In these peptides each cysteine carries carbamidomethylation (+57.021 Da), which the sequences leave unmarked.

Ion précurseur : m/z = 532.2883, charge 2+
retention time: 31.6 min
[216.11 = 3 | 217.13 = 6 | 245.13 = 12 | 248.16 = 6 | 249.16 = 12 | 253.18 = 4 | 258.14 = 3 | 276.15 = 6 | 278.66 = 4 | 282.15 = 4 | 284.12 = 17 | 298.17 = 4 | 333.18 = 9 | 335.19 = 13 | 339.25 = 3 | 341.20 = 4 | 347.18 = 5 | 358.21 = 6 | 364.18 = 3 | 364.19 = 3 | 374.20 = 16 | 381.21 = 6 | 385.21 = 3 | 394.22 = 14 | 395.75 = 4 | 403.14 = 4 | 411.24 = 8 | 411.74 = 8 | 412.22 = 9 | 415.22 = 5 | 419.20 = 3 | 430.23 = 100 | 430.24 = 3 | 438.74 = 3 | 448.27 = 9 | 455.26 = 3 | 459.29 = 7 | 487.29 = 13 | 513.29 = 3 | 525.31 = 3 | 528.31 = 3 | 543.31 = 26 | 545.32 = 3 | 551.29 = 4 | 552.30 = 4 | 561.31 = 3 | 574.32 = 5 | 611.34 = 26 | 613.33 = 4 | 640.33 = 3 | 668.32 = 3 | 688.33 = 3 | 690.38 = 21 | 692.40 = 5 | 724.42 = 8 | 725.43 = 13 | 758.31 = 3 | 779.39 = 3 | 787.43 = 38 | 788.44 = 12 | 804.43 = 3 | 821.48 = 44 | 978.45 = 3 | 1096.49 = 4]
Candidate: YIPFLPGEK [0.99]
Elemental formula: C53H78N10O13 | Theoretical neutral mass: 1062.5750 Da | Mass error: -12.2 ppm | Matched intensity: 50% | Cleavages seen: 6 of 8 | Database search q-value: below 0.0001 | Organism: Mus musculus | Precursor neutral mass: 1062.562 Da | Order not fixed by the main ion series: Y1-I2, E8-K9
Annotation: 430.23 [y4], 787.43 [y7], 543.31 [y5], 690.38 [y6], 284.12 [internal-PGE], 374.20 [b3], 394.22 [y7++], 245.13 [internal-PF], 249.16 [a2], 333.18 [y3], 412.22 [y4-H2O], 358.21 [internal-IPF], 217.13 [internal-PF-CO], 276.15 [y2], 525.31 [y5-H2O], 385.21 [y7-H2O++]

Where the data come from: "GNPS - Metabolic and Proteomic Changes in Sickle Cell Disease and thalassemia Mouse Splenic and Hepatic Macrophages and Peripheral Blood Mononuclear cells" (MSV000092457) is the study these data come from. The material is from Mus musculus. The study asks how macrophage metabolism and proteome are reprogrammed in two mouse models of beta-globin disorders: Berkeley sickle cell mice (Berk-ss) and beta-thalassemia mice (Hbbth3/+). Both are compared with background C57BL6/J mice. Spleen macrophages, liver macrophages and peripheral blood mononuclear cells were profiled by metabolomics and proteomics. Sample details: material: spleen macrophages; health: beta-thalassemia; genotype: Hbbth3/+ (heterozygous beta1/beta2 globin deletion). Protein cleavage by trypsin. The instrument in this experiment was timsTOF Pro 2.